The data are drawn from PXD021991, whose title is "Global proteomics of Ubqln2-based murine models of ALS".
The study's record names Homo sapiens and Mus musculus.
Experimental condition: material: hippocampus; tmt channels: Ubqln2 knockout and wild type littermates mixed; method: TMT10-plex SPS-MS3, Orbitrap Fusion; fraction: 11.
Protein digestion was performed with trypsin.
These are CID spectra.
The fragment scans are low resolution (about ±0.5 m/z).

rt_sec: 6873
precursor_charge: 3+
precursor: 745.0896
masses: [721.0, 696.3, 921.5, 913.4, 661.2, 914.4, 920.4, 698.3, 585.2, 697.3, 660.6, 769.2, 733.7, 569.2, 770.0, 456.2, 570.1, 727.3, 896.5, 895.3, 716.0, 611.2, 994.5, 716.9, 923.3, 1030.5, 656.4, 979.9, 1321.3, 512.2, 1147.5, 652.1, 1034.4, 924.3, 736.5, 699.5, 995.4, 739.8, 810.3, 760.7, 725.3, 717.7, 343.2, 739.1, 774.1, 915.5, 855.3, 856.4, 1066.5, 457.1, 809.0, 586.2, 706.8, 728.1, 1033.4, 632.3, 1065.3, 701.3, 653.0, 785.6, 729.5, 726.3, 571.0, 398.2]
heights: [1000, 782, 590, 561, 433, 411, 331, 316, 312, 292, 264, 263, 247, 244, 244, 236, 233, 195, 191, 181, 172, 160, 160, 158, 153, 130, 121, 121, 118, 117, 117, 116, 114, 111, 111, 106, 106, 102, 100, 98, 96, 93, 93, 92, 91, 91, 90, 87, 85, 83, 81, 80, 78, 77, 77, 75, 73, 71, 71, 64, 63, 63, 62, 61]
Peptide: (+229.16)-ELLLSQPGTAANIPSHVTR
How sure: near certain, 99%
Modified residues: a TMT 6/10/11-plex tag on the N-terminus; Explained intensity: 47%; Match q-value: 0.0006; Taxon: Mus musculus; Observed mass: 2232.247 Da; Stretches of unproven order: E1-L3, P7-T9, N12-I13, P14-S15, H16-V17
Fragment ions: y4 (512.2), b3 (585.2), b3 isotope (586.2), b10-18(2+) (611.2), y13(2+) (661.2), y6 (696.3), y6 isotope (697.3), b4 (698.3), b4 isotope (699.5), y14(2+) (725.3), precursor-18(3+) (739.1), b13(2+) (769.2), b14-18(2+) (809.0), b6 (913.4), b6 isotope (914.4), b16-17(2+) or b16-18(2+) (921.5), y8 (923.3), y8 isotope (924.3), b17(2+) (979.9), y9 (994.5), y9 isotope (995.4), b18(2+) (1030.5), y10 (1065.3)